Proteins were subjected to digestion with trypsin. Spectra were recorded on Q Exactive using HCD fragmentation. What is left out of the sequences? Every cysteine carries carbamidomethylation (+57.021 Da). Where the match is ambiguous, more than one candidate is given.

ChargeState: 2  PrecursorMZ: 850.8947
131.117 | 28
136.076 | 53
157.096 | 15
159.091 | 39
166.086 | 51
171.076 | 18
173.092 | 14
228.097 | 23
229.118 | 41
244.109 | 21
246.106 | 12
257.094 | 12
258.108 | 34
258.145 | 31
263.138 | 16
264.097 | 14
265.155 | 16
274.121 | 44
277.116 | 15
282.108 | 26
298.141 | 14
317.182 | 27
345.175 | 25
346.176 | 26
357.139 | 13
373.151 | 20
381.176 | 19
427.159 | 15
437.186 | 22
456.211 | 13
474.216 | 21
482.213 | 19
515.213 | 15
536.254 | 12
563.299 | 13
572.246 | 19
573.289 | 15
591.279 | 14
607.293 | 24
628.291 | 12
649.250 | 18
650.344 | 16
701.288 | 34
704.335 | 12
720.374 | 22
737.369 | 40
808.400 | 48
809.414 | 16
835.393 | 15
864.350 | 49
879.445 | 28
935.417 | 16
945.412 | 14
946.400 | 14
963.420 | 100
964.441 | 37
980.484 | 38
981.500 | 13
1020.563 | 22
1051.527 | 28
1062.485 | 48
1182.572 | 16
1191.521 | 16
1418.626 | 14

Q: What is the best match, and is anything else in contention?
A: WGEAGAEYVVESTGVF, probability 99%

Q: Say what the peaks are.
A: b9 (963.420); Y immonium (136.076); y1 (166.086); b8 (864.350); b10 (1062.485); W immonium (159.091); internal-GEA (258.108); b7 (701.288); internal-TGV (258.145); internal-STGV (345.175); internal-STG-H2O (228.097); b2 (244.109); b3 (373.151); b6 (572.246); b11 (1191.521); y2 (265.155); y11-H2O (1182.572); b14-H2O (1418.626); b9-H2O (945.412); internal-STG (246.106)

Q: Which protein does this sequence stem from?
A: Glyceraldehyde-3-phosphate dehydrogenase (Gapdh, P16858), residues 85 to 100 (other genes whose proteins hold it: 2).

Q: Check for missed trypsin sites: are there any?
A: It has none.

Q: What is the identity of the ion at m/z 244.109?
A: The peak at m/z 244.109 is the ion b2, which here means the first 2 residues (WG), charge 1+.